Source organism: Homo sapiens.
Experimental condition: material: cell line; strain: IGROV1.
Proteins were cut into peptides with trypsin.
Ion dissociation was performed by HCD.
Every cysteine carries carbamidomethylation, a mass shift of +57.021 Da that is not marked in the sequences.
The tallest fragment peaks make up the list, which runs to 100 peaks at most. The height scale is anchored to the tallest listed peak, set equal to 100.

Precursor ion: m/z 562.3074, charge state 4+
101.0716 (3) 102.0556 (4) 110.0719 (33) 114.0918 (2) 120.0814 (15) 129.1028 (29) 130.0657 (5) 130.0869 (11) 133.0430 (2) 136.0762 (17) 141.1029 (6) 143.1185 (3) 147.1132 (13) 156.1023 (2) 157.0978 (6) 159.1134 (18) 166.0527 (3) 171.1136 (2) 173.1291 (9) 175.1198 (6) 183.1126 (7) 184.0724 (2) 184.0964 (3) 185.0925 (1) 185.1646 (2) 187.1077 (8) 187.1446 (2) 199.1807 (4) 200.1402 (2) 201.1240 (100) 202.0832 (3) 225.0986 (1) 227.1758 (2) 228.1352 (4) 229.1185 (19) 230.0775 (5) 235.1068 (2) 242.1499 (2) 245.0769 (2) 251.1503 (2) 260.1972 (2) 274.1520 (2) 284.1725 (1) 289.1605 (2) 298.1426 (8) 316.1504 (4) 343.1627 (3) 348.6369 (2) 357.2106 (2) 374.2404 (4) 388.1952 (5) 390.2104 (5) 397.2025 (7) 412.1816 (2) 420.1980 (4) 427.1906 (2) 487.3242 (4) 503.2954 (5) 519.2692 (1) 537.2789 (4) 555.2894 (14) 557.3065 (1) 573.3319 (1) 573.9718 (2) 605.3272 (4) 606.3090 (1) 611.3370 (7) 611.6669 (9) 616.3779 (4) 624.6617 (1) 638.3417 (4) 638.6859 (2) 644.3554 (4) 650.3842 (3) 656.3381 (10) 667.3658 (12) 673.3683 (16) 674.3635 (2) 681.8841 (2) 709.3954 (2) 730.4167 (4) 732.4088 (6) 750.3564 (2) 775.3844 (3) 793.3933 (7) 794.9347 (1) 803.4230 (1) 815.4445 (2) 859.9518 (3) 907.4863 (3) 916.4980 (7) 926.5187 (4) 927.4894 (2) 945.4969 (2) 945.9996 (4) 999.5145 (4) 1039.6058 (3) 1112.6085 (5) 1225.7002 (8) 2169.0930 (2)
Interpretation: DLSVLMDRLPSLLHTPSSHK
Confidence: 90%
Formula: C98H164N28O30S; Calculated monoisotopic mass: 2245.1889 Da; Intensity explained: 60%; Cleavages seen: 9 of 19; Protein match: Nucleolar pre-ribosomal-associated protein 1 (URB1, O60287); Organism: Homo sapiens; Observed mass: 2245.200 Da
Peak annotations: y1+ +K = 147.1132, y2+ +H = 284.1725, y5+ +PSS = 555.2894, y6+ +T = 656.3381, y7+ +H = 793.3933, y7++ = 397.2025, y15++ = 859.9518, y16++ +L = 916.4980, y16+++ = 611.3370, y17+++ +V = 644.3554, y18+++ +S = 673.3683, b2+ +DL = 229.1185, b3+ +S = 316.1504, y1-H2O+ = 129.1028, y1-NH3+ = 130.0869, y5-H2O+ = 537.2789, y7-H2O+ = 775.3844, y7-H2O++ = 388.1952, y16-H2O++ = 907.4863, b3-H2O+ = 298.1426, a2+ = 201.1240, internal-PS-CO = 157.0978, internal-SV-CO = 159.1134, internal-PS = 185.0925, internal-SV = 187.1077, internal-LL-CO = 199.1807, internal-SH = 225.0986, internal-LL = 227.1758, internal-LH = 251.1503, imm. H = 110.0719, y16+++ iso1 = 611.6669